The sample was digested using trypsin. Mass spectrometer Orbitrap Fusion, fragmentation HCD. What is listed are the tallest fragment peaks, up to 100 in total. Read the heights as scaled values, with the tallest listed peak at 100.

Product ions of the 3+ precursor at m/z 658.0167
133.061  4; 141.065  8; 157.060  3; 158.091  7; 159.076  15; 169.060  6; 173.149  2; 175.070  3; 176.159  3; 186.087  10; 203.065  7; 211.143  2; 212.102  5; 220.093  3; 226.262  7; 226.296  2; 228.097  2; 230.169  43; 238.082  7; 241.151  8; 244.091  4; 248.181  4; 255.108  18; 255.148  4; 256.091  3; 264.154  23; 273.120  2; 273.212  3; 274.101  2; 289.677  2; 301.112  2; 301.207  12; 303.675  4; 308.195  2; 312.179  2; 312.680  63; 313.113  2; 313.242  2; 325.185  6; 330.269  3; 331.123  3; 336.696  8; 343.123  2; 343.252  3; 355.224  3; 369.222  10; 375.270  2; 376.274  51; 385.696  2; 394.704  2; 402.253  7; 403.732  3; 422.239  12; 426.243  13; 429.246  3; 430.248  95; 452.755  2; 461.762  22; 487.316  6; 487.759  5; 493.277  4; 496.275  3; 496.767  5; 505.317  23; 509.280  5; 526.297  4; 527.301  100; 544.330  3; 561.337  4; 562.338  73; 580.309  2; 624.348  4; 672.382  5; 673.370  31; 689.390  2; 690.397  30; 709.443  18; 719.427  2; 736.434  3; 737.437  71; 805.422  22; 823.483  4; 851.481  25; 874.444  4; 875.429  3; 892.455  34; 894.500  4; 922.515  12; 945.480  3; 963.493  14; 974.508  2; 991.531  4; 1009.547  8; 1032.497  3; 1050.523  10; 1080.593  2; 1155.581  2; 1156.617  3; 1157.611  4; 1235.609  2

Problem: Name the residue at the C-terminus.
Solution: K (lysine).

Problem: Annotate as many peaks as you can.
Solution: 376.274 y1, 505.317 y2, 562.338 y3, 690.397 y4, 805.422 y5, 892.455 y6, 963.493 y7, 1050.523 y8, 1235.609 y10, 301.207 b1, 430.248 b2, 527.301 b3, 624.348 b4, 737.437 b5, 851.481 b6, 922.515 b7, 1009.547 b8, 1080.593 b9, 544.330 y3-H2O, 672.382 y4-H2O, 673.370 y4-NH3, 336.696 y4-H2O++, 394.704 y5-NH3++, 874.444 y6-H2O, 875.429 y6-NH3, 945.480 y7-H2O, 719.427 b5-H2O, 991.531 b8-H2O, 273.212 a1, 402.253 a2, 709.443 a5, 823.483 a6, 141.065 int. AS-H2O, 158.091 int. NA-CO, 159.076 int. AS, 175.070 int. SD-CO, 186.087 int. NA, 203.065 int. SD, 211.143 int. PL, 244.091 int. DQ, 255.108 int. NAS-H2O, 256.091 int. ASD-H2O, 273.120 int. NAS, 274.101 int. ASD, 301.112 int. DQG, 308.195 int. PPL, 313.113 int. SDQ-H2O, 325.185 int. PLN, 331.123 int. SDQ, 422.239 int. PPLN, 493.277 int. PPLNA, 580.309 int. PPLNAS, 230.169 intact tag

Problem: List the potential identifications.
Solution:
1) (tmt)-AEPPLNASASDQGEK(tmt) - 0.99

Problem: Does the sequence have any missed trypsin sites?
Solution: None.

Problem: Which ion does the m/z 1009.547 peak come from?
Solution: Peak m/z 1009.547 -> b8: the first 8 residues (AEPPLNAS), charge 1+.

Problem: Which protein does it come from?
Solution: Hypoxia up-regulated protein 1 (HYOU1, Q9Y4L1), residues 926 to 940.

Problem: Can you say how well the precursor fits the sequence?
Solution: The m/z calculates to 658.0178, so the error is -1.6 ppm.